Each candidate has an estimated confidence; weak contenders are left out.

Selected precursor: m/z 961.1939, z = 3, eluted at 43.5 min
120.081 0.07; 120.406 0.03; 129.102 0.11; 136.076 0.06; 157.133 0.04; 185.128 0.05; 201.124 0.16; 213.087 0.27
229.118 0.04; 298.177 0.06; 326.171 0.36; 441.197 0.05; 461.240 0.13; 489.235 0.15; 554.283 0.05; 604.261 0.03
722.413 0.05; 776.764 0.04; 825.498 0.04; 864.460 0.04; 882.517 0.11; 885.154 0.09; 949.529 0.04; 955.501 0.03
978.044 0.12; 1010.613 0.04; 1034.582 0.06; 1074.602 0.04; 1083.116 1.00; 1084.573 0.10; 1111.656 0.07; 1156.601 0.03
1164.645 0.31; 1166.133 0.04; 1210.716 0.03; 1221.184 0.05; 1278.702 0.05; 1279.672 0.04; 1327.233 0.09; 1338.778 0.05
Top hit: DIPDIYPIGSEIMVQVTKGPIGTKGPR (prob. 99%)
Mods: none | Chemical formula: C129H213N33O39S | Precursor error: +6.2 ppm | Bonds covered: 14 of 26 | Protein: Ribonuclease G (Amuc_0541, B2UP09) | Protein's organism: Akkermansia muciniphila | Precursor neutral mass: 2880.560 Da | Stretches of unproven order: D1-I2, S10-V14, P20-R27
Identified fragments:
| m/z | ion |
|---|---|
| 1083.116 | y21 2+ |
| 326.171 | b3 |
| 1164.645 | y22 2+ |
| 213.087 | int PD |
| 201.124 | a2 |
| 489.235 | int PDIY |
| 978.044 | y19 2+ |
| 882.517 | y9 |
| 1327.233 | y25 2+ |
| 885.154 | y25 3+ |
| 1111.656 | y11 |
| 136.076 | Imm-Y |
| 298.177 | a3 |
| 1034.582 | y20 2+ |
| 441.197 | b4 |
| 1221.184 | y23 2+ |
| 1278.702 | y24 2+ |
| 1338.778 | y13 |
| 554.283 | b5 |
| 1074.602 | y21-NH3 2+ |
| 229.118 | b2 |
| 949.529 | y18 2+ |
| 1010.613 | y10 |
| 825.498 | y8 |
| 955.501 | parent-NH3 3+ |
| 1210.716 | y12 |

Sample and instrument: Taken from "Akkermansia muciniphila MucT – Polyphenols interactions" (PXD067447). Source species: Akkermansia muciniphila ATCC BAA-835. Sample conditions: strain: MucT (ATCC BAA-835); material: cells; medium: basal medium; treatment: vehicle control; time: 21 h. The digestion used trypsin. Recorded with HCD fragmentation (instrument: Orbitrap Exploris 480).